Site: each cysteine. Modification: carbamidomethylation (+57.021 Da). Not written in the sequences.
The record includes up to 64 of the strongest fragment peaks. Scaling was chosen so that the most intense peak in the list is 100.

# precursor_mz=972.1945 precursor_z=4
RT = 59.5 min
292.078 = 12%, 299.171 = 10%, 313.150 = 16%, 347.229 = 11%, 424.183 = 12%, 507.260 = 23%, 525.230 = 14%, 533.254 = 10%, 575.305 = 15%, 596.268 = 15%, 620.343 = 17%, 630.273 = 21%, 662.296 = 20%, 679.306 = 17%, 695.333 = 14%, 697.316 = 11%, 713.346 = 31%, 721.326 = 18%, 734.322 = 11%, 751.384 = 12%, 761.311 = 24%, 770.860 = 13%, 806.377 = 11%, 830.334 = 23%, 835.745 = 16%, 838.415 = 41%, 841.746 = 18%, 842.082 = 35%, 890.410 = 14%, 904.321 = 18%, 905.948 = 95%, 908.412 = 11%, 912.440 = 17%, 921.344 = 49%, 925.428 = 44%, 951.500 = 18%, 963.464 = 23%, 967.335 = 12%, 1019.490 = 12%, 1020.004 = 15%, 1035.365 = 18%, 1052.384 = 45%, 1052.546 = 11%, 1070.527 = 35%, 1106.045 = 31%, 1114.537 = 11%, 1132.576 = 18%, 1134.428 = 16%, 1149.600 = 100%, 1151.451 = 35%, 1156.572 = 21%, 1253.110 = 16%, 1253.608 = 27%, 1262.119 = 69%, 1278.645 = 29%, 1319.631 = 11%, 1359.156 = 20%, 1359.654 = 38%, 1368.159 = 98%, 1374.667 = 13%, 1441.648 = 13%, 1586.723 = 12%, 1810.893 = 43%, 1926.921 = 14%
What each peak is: y3 at 347.229, y4 at 507.260, y5 at 620.343, y6 at 751.384, y7 at 838.415, y8 at 951.500, y9 at 1052.546, y10 at 1149.600, y10++ at 575.305, y11 at 1278.645, y15 at 1810.893, y15++ at 905.948, y16++ at 963.464, y17++ at 1020.004, y18++ at 1070.527, y19++ at 1106.045, y20++ at 1156.572, y22++ at 1262.119, y22+++ at 841.746, y23++ at 1319.631, y24++ at 1368.159, y24+++ at 912.440, b3 at 299.171, b6 at 630.273, b7 at 761.311, b8 at 921.344, b9 at 1052.384, b10 at 1151.451, y10-NH3 at 1132.576, y22-H2O++ at 1253.110, y22-NH3++ at 1253.608, y24-H2O++ at 1359.156, y24-NH3++ at 1359.654, b8-NH3 at 904.321, b9-NH3 at 1035.365, b10-NH3 at 1134.428, int MC at 292.078, int PNT at 313.150, int PDPN at 424.183, int PDPNT at 525.230, int PFCK at 533.254, int PDPNTA at 596.268, int PFCKE at 662.296, y22+++ M+1 at 842.082
Best hit: AINESDMCMVPDPNTATIDPFCKEPTLSMICSIK
Estimated confidence: 0.99
Monoisotopic mass: 3884.7473 Da
Precursor error: +0.4 ppm
Explained intensity: 79%
Bond coverage: 23 of 33
Protein's organism: Synechocystis sp.
Observed mass: 3884.749 Da
Order not fixed by the main ion series: A1-N3, E4-D6, P13-N14, P20-K23, S32-K34

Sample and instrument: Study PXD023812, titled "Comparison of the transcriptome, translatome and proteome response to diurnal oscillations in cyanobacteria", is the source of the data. organism=Synechocystis sp. PCC 6803 substr. GT-I. The sample: strain: PCC 6803 substrain GT-I; material: cells; medium: BG-11; setting: turbidostat photobioreactor, artificial day-night light regime, 7% CO2. Digestion was done with trypsin. The instrument in this experiment was Q Exactive HF; ions were fragmented by HCD.